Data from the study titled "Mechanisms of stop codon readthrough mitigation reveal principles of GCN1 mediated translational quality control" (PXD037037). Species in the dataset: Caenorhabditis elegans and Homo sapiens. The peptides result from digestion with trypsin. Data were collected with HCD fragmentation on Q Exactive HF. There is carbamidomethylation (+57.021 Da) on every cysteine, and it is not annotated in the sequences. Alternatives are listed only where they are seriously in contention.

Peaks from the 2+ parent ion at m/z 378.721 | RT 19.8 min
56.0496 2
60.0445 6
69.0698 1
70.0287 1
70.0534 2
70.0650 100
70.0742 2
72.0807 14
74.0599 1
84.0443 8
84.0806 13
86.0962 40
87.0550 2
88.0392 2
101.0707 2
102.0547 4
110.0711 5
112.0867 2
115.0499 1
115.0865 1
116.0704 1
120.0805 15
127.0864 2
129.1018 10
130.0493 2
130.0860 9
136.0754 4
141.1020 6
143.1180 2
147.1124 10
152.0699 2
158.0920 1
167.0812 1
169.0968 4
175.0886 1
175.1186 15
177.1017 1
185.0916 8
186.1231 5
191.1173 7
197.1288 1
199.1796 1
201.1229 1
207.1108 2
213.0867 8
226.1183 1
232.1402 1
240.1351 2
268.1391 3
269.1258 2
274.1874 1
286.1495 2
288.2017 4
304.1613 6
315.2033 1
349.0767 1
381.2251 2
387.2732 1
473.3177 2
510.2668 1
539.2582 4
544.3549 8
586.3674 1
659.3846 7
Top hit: [Gln->pyro-Glu]-QTARGLK, 60%
Peak identities: 74.06 [imm(T)], 84.04 [a_1], 84.08 [imm(K-NH3)], 86.10 [imm(L/I)], 101.07 [imm(Q)], 112.09 [imm(R-NH3)], 129.10 [y_1-H2O], 130.09 [y_1-NH3], 147.11 [y_1], 185.09 [a_2], 213.09 [b_2], 473.32 [y_4], 544.35 [y_5]